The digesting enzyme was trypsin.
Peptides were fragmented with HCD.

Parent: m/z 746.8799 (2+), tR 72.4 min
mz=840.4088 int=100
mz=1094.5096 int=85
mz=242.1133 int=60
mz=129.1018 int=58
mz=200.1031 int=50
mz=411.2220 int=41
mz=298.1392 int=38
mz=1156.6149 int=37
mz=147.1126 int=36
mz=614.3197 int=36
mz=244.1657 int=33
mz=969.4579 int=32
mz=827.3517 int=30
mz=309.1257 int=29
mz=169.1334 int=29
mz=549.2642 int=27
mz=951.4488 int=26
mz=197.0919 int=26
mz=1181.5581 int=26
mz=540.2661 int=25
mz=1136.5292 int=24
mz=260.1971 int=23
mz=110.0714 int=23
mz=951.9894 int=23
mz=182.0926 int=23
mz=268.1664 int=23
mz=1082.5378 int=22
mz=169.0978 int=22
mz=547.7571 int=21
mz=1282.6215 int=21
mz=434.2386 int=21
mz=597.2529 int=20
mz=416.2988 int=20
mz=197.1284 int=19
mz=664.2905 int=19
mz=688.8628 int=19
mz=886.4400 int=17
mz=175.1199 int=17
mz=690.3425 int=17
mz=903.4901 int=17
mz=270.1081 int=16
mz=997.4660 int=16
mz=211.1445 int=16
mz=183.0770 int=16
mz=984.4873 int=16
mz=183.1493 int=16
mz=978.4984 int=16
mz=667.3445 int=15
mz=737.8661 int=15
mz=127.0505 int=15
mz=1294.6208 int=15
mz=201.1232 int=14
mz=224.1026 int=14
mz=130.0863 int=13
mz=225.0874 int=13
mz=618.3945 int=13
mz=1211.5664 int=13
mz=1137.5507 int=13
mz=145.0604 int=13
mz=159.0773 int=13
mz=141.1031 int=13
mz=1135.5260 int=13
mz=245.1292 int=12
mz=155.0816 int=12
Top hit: LPAELEPEPSGEPK (confidence 99%)
Modified residues: none; Calculated monoisotopic mass: 1491.7457 Da; Explained intensity: 41%; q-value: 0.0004; Neutral mass: 1491.745 Da; Order taken from the database: P7-E8, P9-E12
Fragment matches: 129.1018 is y1-18, 130.0863 is y1-17, 147.1126 is y1, 183.1493 is a2, 211.1445 is b2, 224.1026 is PSG-18 internal, 242.1133 is PSG internal, 244.1657 is y2, 298.1392 is PAE internal, 411.2220 is b4, 540.2661 is PAELE internal, 597.2529 is PEPSGE internal, 614.3197 is y6, 690.3425 is y13^2, 737.8661 is p-18^2, 840.4088 is y8, 951.4488 is y9-18, 969.4579 is y9, 1082.5378 is y10, 1211.5664 is y11, 1282.6215 is y12